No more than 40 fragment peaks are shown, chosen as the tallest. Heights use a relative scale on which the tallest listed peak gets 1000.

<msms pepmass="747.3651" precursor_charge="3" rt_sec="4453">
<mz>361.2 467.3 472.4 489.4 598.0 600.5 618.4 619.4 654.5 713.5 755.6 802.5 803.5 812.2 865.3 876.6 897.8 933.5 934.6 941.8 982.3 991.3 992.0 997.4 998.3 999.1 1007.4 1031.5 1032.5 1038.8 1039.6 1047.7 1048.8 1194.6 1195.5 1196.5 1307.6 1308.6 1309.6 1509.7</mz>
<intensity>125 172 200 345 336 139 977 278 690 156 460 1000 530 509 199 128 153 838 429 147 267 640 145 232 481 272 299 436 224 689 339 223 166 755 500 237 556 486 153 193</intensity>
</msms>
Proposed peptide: VQLSN[-17.0265]DFDEYIMAIEQTIK
ID confidence: low
Other candidates: VQ[-17.0265]LSNDFDEYIMAIEQTIK (very low)
Positional isomers that this scan does not fully resolve.
Measured neutral mass: 2239.073 Da
Peak identities, assuming the first:
ion	m/z
y3	361.2
y8(2+)	467.3
y4-NH3	472.4
y4	489.4
b10(2+)	598.0
y5-H2O	600.5
y5	618.4
y5 13C	619.4
b11(2+)	654.5
y6-H2O	713.5
b13(2+)	755.6
y7	802.5
y7 13C	803.5
b14(2+)	812.2
b15(2+)	876.6
y8	933.5
y8 13C	934.6
b17(2+)	991.3
y17(2+)	1007.4
b9	1031.5
b9 13C	1032.5
b18-H2O(2+)	1038.8
b18(2+)	1047.7
b10	1194.6
b10 13C	1195.5
b11	1307.6
b11 13C	1308.6
b13	1509.7

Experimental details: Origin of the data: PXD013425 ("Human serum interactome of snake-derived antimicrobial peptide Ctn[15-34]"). The sample was taken from Homo sapiens. Affinity-purified serum proteins reduced (DTT), alkylated (iodoacetamide), trypsin-digested in solution, desalted on UltraMicroSpin columns, analysed by LC-MS/MS on an LTQ-Orbitrap Velos Pro. The protein sample was treated with trypsin for digestion. Data were collected with CID fragmentation on LTQ Orbitrap Velos. Fragment m/z values are accurate only to about 0.5.